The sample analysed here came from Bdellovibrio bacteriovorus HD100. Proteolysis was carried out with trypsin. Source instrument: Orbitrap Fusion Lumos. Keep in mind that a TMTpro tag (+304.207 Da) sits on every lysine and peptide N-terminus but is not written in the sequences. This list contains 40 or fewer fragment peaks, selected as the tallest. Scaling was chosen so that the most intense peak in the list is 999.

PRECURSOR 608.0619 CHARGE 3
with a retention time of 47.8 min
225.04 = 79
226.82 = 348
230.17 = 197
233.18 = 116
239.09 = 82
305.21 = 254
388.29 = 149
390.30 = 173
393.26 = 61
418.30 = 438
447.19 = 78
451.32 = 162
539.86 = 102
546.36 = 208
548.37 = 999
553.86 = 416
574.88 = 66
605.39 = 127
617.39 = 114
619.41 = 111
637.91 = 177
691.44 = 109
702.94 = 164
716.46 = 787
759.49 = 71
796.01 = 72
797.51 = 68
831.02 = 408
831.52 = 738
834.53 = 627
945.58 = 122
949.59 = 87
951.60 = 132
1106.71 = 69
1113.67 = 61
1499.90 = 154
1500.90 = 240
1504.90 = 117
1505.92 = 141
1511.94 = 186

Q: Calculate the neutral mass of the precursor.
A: Subtract 1.00728 from the m/z and multiply the result by 3: 1821.164 Da.

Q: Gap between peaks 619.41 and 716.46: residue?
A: Gap of 97.05 observed, consistent with residue mass 97.05 for proline (P).

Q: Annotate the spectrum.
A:
451.32 y1 +K
548.37 y2 +P
619.41 y3 +A
716.46 y4 +P
574.88 y5++ +K
702.94 y8++ +QAG
418.30 b1 +I
546.36 b2 +Q
617.39 b3 +A
1106.71 b5 +GK
553.86 b5++
637.91 b7++ +PA
390.30 a1
305.21 whole tag

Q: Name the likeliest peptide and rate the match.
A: IQAGKPAPK
Chance of being right: 0.99
Competing matches: none

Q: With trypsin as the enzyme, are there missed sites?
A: No missed cleavages.

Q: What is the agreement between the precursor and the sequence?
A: Calculated m/z: 608.0625; error: -1.1 ppm.

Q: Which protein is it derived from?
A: YceI protein (yceI, Q6MP59), residues 189 to 197.